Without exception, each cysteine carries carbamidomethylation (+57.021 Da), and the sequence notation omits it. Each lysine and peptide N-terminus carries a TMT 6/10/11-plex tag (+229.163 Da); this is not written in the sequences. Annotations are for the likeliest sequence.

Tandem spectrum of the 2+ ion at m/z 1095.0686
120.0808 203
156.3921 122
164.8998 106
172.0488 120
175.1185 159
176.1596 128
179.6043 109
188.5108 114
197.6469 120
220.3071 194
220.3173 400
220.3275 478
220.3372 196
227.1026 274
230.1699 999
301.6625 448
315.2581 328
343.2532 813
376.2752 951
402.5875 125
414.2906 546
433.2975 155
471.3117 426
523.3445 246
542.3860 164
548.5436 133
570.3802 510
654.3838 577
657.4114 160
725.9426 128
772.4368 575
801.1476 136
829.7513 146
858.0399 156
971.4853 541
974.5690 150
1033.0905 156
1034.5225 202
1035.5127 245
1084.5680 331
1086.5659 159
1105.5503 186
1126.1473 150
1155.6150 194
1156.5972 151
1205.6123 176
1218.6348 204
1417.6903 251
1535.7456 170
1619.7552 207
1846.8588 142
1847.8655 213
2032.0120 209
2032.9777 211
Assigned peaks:
y1 +K: 376.2752
y2 +F: 523.3445
y3 +M: 654.3838
y6 +GME: 971.4853
y7 +L: 1084.5680
y8 +A: 1155.6150
y10 +MM: 1417.6903
y12 +SD: 1619.7552
y15 +AGV: 1846.8588
b1 +I: 343.2532
b2 +A: 414.2906
b3 +G: 471.3117
b4 +V: 570.3802
b5 +S: 657.4114
b6 +D: 772.4368
b8 +MM: 1034.5225
b9 +A: 1105.5503
b10 +L: 1218.6348
b13 +GME: 1535.7456
a1: 315.2581
a4: 542.3860
imm. F: 120.0808
intact tag: 230.1699
y15 isotope: 1847.8655
First choice: IAGVSDMMALGMEMFK, 0.99
Modifications: only the fixed ones
Error: +2.6 ppm
Backbone bonds with an ion: 12 of 15
From protein: inorganic diphosphatase (DQK91_20870, A0A6M4XCM7)
Protein positions: 169-184
Species: Oceanidesulfovibrio marinus

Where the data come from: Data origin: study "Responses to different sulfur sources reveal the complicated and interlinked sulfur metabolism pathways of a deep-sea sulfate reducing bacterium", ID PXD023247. This one is from Oceanidesulfovibrio marinus. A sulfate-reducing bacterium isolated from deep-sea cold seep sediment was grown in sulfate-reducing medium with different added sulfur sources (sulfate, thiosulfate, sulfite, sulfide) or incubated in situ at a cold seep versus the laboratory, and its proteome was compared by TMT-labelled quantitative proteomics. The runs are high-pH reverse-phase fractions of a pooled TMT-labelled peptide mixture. Conditions of this sample: run type: fraction series; strain: CS1; material: cells. enzyme=trypsin. Fragmentation by HCD; spectra measured on Q Exactive Plus.